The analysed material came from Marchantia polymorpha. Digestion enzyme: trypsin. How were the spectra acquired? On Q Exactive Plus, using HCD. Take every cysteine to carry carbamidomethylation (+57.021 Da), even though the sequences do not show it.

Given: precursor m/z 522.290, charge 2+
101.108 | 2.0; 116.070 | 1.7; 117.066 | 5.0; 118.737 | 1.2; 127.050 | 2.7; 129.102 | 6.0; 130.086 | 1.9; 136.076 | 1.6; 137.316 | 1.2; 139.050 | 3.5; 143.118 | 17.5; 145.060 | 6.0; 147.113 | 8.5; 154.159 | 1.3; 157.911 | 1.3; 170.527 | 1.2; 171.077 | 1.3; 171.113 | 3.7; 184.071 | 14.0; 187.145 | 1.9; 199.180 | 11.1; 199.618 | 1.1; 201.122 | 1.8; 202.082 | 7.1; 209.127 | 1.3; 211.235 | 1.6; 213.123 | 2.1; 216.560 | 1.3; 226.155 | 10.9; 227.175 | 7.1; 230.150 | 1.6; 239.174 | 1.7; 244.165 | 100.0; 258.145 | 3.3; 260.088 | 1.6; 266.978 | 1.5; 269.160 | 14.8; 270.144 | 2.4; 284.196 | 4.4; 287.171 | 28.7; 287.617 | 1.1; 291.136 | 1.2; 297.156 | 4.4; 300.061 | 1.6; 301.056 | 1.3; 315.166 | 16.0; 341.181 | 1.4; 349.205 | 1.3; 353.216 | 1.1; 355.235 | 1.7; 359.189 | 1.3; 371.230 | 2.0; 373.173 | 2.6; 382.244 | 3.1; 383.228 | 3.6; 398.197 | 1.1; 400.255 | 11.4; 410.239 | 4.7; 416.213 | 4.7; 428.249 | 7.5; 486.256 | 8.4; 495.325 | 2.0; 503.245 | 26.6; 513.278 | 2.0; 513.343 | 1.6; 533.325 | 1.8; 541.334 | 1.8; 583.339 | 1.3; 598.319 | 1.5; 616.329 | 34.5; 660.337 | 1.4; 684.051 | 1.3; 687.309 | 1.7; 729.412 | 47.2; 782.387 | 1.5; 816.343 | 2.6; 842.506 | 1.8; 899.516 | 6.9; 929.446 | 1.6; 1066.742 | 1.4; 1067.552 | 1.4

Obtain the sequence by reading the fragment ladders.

Precursor (2+) at m/z 522.290: neutral mass 1042.565 Da.

Beginning at water plus a proton (19.018), read the y ions from the C-terminus:
y1 147.113: +128.095 = K
y2 244.165: +97.052 = P
y3 359.189: +115.024 = D
y4 416.213: +57.024 = G
y5 503.245: +87.032 = S
y6 616.329: +113.084 = L/I
y7 729.412: +113.083 = L/I
y9 899.516: +170.104 = a gap consistent with A + V, or G + L/I
Gap between the last y ion and the whole peptide (MH+): 144.06 = a gap consistent with G + S

b series, N-terminal residue first, counted from a proton (1.007):
b2 145.060: +144.053 = a gap consistent with G + S
b3 202.082: +57.022 = G
b4 315.166: +113.084 = L/I
b5 428.249: +113.083 = L/I
b6 541.334: +113.085 = L/I

These steps get as far as [144.053]GLLLSGDPK, leaving the gaps open. Each L may be isoleucine.

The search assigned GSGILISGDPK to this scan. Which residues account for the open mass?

GS weighs 144.053, for the gap of 144.053.
Its calculated mass is 1042.566 Da, and the precursor gives 1042.565.

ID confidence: 99%
Identified fragments: y2 = 244.165 | y7 = 729.412 | y6 = 616.329 | a4 = 287.171 | y5 = 503.245 | int(GI-CO) = 143.118 | b4 = 315.166 | b3-H2O = 184.071 | a5 = 400.255 | int(IL-CO) = 199.180 | y2-H2O = 226.155 | y1 = 147.113 | b5 = 428.249 | int(IL) = 227.175 | b3 = 202.082 | y9 = 899.516 | y1-H2O = 129.102 | b2 = 145.060 | a2 = 117.066 | y4 = 416.213 | b5-H2O = 410.239 | b4-H2O = 297.156 | int(GIL) = 284.196 | int(GI) = 171.113 | int(SGI) = 258.145 | b2-H2O = 127.050 | int(ISGD) = 373.173 | int(SGIL) = 371.230 | immonium K = 101.108 | y1-NH3 = 130.086 | int(IS) = 201.122 | b6 = 541.334 | int(SGD) = 260.088 | y6-H2O = 598.319 | y3-H2O = 341.181 | y3 = 359.189